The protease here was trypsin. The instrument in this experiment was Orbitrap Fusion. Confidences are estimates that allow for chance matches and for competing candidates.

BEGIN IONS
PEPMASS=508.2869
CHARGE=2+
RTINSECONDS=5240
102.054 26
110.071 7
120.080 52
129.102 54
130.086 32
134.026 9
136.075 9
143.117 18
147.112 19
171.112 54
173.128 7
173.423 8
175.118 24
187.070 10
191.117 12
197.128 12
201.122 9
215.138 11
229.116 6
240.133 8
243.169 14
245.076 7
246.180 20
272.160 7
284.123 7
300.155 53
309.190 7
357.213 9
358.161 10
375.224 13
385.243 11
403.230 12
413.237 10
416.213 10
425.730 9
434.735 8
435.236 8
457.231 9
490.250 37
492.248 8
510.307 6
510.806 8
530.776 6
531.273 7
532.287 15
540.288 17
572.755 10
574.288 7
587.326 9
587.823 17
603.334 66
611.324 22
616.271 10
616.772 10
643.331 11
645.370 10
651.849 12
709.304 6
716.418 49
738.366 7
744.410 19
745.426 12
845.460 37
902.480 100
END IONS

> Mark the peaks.
y8 (902.48), y5 (603.33), b2 (171.11), y1-18 (129.10), b3 (300.16), y6 (716.42), y7 (845.46), y4 (490.25), y1-17 (130.09), immonium E (102.05), y2 (246.18), y1 (147.11), a2 (143.12), y3 (375.22), a4 (385.24), b4 (413.24), internal LDE (358.16), internal GE (187.07), y3-18 (357.21), internal LD-28 (201.12), internal LDEV (457.23), internal DE (245.08), a3 (272.16), internal LD (229.12)

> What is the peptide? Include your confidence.
LGEILDEVK (0.99)